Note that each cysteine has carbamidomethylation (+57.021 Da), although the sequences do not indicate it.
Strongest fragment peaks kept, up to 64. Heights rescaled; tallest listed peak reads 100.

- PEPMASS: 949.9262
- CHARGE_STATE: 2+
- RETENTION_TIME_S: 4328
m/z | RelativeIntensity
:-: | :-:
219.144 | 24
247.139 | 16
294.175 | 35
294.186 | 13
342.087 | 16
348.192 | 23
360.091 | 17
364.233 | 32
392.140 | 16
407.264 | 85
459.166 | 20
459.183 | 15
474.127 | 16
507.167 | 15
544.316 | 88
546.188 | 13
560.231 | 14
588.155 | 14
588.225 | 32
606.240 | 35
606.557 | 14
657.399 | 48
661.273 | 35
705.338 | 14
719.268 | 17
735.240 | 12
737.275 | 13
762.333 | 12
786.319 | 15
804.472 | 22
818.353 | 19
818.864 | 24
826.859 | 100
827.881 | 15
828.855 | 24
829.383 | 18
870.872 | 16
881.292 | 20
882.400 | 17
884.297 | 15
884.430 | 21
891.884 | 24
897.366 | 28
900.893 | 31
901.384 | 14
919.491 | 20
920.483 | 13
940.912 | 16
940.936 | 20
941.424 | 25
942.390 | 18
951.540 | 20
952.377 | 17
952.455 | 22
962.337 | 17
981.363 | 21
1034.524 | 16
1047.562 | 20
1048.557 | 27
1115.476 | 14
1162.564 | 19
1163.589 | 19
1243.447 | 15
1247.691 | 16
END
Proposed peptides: {"VFEDDMDQDFLHLFK": "99%"}
Modifications: none; Elemental formula: C87H123N19O27S; Precursor mass error: -9.4 ppm; Intensity explained: 51%; Cleavages seen: 11 of 14; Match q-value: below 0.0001; Observed mass: 1897.838 Da; Order taken from the database: V1-F2, F14-K15
Peaks accounted for: y2 294.186 | y3 407.264 | y4 544.316 | y5 657.399 | y6 804.472 | y7 919.491 | y8 1047.562 | y9 1162.564 | y12(2+) 762.333 | y13(2+) 826.859 | b2 247.139 | b5 606.240 | b6 737.275 | y13-NH3(2+) 818.353 | y14-NH3(2+) 891.884 | b5-H2O 588.225 | b6-H2O 719.268 | b8-H2O 962.337 | a2 219.144 | a3 348.192 | precursor-H2O(2+) 940.936 | precursor-NH3(2+) 941.424 | int. LHL 364.233 | int. FED 392.140 | int. FEDD 507.167

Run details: Sample conditions: organism: Macaca fascicularis; material: sperm. Enzymatic digestion was performed using trypsin. Measurements were performed with timsTOF Pro as the instrument.